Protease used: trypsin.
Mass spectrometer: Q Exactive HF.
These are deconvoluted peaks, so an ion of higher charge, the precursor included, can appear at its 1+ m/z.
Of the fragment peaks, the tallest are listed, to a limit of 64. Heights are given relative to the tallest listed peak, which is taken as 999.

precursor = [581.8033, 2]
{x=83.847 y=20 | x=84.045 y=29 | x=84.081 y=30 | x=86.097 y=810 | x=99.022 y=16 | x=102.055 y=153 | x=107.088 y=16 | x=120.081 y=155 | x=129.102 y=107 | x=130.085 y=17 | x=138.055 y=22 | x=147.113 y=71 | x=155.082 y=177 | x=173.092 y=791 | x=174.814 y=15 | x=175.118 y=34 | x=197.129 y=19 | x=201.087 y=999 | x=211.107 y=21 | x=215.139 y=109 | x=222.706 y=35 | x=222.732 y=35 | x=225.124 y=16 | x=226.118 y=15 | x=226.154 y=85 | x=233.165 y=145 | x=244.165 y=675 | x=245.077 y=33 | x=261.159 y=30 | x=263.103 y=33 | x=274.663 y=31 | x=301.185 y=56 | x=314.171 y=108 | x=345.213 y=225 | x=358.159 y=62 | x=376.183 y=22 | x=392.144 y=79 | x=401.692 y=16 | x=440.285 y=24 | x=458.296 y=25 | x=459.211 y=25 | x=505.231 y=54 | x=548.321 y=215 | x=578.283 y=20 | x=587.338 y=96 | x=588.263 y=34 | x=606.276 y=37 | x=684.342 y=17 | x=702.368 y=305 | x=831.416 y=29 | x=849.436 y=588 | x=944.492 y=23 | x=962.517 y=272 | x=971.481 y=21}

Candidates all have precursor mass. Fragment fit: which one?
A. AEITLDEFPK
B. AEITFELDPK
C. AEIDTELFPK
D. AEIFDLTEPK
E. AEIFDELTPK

Which one? E, AEIFDELTPK.

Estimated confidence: 0.99
Peak assignments:
imm E-H2O: 84.05
imm K-NH3: 84.08
imm L/I: 86.10
imm E: 102.06
imm F: 120.08
y1-H2O+: 129.10
y1-NH3+: 130.09
y1+: 147.11
a2+: 173.09
LT-H2O internal: 197.13
b2+: 201.09
LT internal: 215.14
y2-H2O+: 226.15
IF-CO internal: 233.17
y2+: 244.17
DE internal: 245.08
IF internal: 261.16
FD internal: 263.10
b3+: 314.17
y3+: 345.21
DEL internal: 358.16
FDE internal: 392.14
y4-H2O+: 440.29
y4+: 458.30
DELT internal: 459.21
EIFD internal: 505.23
y5+: 587.34
y6+: 702.37
y7+: 849.44
y8+: 962.52